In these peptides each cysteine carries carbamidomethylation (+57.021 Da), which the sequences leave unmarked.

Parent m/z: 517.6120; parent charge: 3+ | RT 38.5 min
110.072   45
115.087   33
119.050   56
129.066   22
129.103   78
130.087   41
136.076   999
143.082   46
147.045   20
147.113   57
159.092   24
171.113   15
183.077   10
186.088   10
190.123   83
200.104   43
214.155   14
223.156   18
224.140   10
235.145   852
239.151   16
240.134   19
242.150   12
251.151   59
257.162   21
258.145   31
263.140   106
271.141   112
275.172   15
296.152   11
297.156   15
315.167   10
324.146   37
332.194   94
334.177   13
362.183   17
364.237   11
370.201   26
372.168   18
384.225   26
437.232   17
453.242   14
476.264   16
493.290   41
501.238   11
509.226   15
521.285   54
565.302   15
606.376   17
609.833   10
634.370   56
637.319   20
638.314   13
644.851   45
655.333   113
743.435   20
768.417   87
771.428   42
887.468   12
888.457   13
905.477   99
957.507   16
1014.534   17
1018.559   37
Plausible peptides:
- YVAAQLHLHWGQK (confidence 99%)
Molecular formula: C73H107N21O17
Matched intensity: 84%
Source protein: Carbonic anhydrase 14 (CA14, Q9ULX7)
Taxon: Homo sapiens
Order taken from the database: Y1-V2, A4-Q5, H9-W10
Matched peaks:
y1	147.113
y2	275.172
y3	332.194
y5	655.333
y6	768.417
y7	905.477
y7 2+	453.242
y8	1018.559
y11 2+	644.851
b2	263.140
b3	334.177
y1-H2O	129.103
y1-NH3	130.087
y2-H2O	257.162
y2-NH3	258.145
y3-NH3	315.167
y7-NH3	888.457
y9-NH3 2+	565.302
a2	235.145
internal AA-CO	115.087
internal AA	143.082
internal VA	171.113
internal GQ	186.088
internal AQ	200.104
internal QL-CO	214.155
internal LH-CO	223.156
internal QL	242.150
internal LH	251.151
internal AAQ	271.141
internal HW-CO	296.152
internal HW	324.146
internal LHL	364.237
internal WGQ	372.168
internal AAQL	384.225
internal LHW	437.232
internal HWGQ	509.226
H immonium	110.072
Y immonium	136.076
W immonium	159.092

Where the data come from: The analysed material came from Homo sapiens. The enzyme used for digestion was trypsin. Fragmentation technique: HCD.